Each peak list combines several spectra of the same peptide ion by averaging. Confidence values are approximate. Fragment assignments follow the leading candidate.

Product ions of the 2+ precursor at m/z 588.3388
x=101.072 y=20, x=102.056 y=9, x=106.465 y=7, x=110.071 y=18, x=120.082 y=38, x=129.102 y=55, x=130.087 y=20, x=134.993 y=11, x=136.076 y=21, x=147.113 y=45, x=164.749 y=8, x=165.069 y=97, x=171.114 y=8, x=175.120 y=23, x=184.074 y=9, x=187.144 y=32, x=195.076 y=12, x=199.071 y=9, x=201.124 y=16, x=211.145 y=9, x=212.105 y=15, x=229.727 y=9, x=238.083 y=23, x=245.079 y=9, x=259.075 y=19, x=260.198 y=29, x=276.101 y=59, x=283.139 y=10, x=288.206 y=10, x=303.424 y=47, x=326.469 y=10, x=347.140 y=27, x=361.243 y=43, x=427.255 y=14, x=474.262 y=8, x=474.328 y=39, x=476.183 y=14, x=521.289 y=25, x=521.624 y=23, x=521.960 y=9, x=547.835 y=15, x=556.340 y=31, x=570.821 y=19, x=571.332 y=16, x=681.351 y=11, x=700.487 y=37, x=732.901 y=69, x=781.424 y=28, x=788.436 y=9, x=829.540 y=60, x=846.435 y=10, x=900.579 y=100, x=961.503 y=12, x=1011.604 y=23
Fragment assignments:
ion	m/z
Imm-Q	101.072
Imm-E	102.056
y1-18	129.102
y1-17	130.087
y1	147.113
b2-64	212.105
b2-17	259.075
y2	260.198
b2	276.101
b3-64	283.139
b3	347.140
y3	361.243
int AEIL	427.255
y4	474.328
b4	476.183
precursor-64^2	556.340
y7	829.540
y8	900.579
y9-17	1011.604
Peptide call: M(ox)QAEILLTLK
ID confidence: confident, 99%
Mods: oxidation on M1; Share of listed intensity explained: 47%; Backbone bonds with an ion: 7 of 9; Protein: DNA-binding transcriptional dual regulator ModE (modE, P0A9G8); Residues: 1-10; Taxon: Escherichia coli

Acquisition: The sample was obtained from Escherichia coli. The fragments were produced by HCD.